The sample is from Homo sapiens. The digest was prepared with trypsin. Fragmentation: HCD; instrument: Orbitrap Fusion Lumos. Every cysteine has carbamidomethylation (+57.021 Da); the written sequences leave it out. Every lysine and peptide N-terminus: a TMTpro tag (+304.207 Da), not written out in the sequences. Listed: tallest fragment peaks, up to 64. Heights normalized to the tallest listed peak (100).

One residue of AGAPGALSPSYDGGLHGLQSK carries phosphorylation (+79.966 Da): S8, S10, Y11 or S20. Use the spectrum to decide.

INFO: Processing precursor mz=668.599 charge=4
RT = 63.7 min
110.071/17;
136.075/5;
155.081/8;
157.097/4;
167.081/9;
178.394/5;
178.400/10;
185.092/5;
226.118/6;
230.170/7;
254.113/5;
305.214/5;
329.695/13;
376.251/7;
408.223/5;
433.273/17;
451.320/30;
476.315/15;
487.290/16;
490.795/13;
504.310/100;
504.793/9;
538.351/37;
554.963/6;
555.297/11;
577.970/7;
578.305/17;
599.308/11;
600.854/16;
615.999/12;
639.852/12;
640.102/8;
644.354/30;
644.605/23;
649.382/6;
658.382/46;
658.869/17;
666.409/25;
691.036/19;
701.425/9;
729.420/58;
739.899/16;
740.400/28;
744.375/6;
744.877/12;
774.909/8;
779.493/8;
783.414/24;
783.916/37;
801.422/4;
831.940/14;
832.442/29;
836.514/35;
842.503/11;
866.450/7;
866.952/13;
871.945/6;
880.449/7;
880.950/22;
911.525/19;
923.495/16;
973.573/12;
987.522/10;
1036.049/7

S8 bears the modification, and the peptide is AGAPGALS(ph)PSYDGGLHGLQSK. There is a fit between y13^3 at 554.963, y12^2 at 783.414 and y13^2 at 831.940 and S8, and none between y13^3 at 554.963, y12^2 at 783.414 and y13^2 at 831.940 and S10. Looking at y11^2 at 739.899, y12^2 at 783.414 and y13^2 at 831.940, the match is with S8, not with Y11. The assignment to S8 agrees with y2 at 538.351, y3 at 666.409 and y5 at 836.514, while the assignment to S20 does not.

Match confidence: confident
Assignments: 451.320 (y1), 538.351 (y2), 666.409 (y3), 779.493 (y4), 836.514 (y5), 973.573 (y6), 487.290 (y6^2), 600.854 (y9^2), 739.899 (y11^2), 783.414 (y12^2), 831.940 (y13^2), 554.963 (y13^3), 376.251 (b1), 433.273 (b2), 504.310 (b3), 658.382 (b5), 729.420 (b6), 842.503 (b7), 649.382 (y3-17), 866.450 (y14-98^2), 911.525 (b8-98), 476.315 (a3), 701.425 (a6), 155.081 (int PG), 157.097 (int PS-28), 167.081 (int PS-18), 185.092 (int PS), 226.118 (int GAP), 110.071 (immonium H), 136.075 (immonium Y), 305.214 (whole tag), 555.297 (y13^3 M+1), 740.400 (y11^2 M+1), 783.916 (y12^2 M+1), 866.952 (y14-98^2 M+1)